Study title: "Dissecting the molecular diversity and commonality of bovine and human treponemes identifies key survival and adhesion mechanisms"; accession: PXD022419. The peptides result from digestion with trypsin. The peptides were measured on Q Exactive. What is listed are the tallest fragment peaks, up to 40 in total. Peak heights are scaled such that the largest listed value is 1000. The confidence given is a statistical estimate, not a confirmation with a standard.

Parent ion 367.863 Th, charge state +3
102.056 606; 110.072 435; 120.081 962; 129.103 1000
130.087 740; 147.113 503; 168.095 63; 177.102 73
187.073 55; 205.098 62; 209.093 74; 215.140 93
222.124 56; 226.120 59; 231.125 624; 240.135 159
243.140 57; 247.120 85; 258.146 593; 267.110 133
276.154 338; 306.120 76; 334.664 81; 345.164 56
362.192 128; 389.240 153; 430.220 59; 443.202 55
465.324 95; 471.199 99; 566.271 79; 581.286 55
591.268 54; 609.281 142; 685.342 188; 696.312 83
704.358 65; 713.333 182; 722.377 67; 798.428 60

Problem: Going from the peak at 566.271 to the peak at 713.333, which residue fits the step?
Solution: They sit 147.062 apart, and that matches phenylalanine (F) (residue mass 147.068).

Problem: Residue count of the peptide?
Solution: Residues: 9.

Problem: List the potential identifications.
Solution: NKHEGFIEK
Probability correct: 99%
Not ruled out: -

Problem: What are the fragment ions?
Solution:
102.056: imm(E)
110.072: imm(H)
120.081: imm(F)
129.103: y1-H2O
130.087: y1-NH3
147.113: y1
177.102: internal GF-CO
187.073: internal EG
205.098: internal GF
226.120: b2-NH3
258.146: y2-H2O
267.110: internal HE
276.154: y2
362.192: p-NH3+++
389.240: y3
430.220: y7++
471.199: internal HEGF
566.271: b5
685.342: a6
696.312: b6-NH3
704.358: y6-H2O
713.333: b6
722.377: y6

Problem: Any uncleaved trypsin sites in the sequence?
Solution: n = 1; after K2.

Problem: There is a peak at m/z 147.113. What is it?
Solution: mz=147.113; ion=y1; description=the last residue (K), charge 1+

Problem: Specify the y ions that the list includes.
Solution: y1, y2, y3, y6 and y7.

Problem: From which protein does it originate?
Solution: Major surface protein (FUT82_13720, A0AAE6IVI7, Treponema phagedenis), residues 556 to 564 (other genes whose proteins hold it: 1).